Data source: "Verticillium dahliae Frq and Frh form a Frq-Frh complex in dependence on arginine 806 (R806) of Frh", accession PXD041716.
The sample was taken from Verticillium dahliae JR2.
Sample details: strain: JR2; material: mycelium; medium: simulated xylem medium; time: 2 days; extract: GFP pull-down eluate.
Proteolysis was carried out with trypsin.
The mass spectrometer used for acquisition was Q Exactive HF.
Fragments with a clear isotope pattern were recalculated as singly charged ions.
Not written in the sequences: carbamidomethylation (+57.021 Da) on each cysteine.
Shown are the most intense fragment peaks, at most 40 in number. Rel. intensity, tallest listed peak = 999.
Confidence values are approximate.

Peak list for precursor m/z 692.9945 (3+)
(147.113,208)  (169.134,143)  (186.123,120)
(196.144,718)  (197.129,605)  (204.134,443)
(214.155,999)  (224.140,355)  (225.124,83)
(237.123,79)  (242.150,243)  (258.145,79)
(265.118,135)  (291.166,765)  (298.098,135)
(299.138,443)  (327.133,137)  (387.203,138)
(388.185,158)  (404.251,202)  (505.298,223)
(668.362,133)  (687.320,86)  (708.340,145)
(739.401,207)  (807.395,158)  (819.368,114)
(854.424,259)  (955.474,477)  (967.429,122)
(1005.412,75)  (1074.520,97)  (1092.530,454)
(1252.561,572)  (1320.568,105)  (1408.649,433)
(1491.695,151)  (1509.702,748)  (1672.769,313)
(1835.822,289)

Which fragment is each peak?
| m/z | ion |
|---|---|
| 147.11 | y1 |
| 186.12 | y2-H2O |
| 204.13 | y2 |
| 214.16 | a2 |
| 224.14 | b2-H2O |
| 225.12 | b2-NH3 |
| 237.12 | int YT-CO |
| 242.15 | b2 |
| 258.15 | int TGV |
| 265.12 | int YT |
| 291.17 | y3 |
| 298.10 | int CH |
| 299.14 | int YY-CO |
| 327.13 | int YY |
| 387.20 | b3-H2O |
| 388.19 | b3-NH3 |
| 404.25 | y4 |
| 505.30 | y5 |
| 668.36 | y6 |
| 687.32 | prec-NH3(3+) |
| 708.34 | b6-H2O |
| 739.40 | y7 |
| 854.42 | y8 |
| 955.47 | y9 |
| 967.43 | b8-H2O |
| 1074.52 | y10-H2O |
| 1092.53 | y10 |
| 1252.56 | y11 |
| 1320.57 | b11-H2O |
| 1408.65 | y13 |
| 1491.70 | y14-H2O |
| 1509.70 | y14 |
| 1672.77 | y15 |
| 1835.82 | y16 |

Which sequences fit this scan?
* QIYYTGVCHTDAYTLSGK - 0.99

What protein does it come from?
S-(hydroxymethyl)glutathione dehydrogenase (BJF96_g2652, A0A2J8FS23), residues 41 to 58.

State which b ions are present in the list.
b2.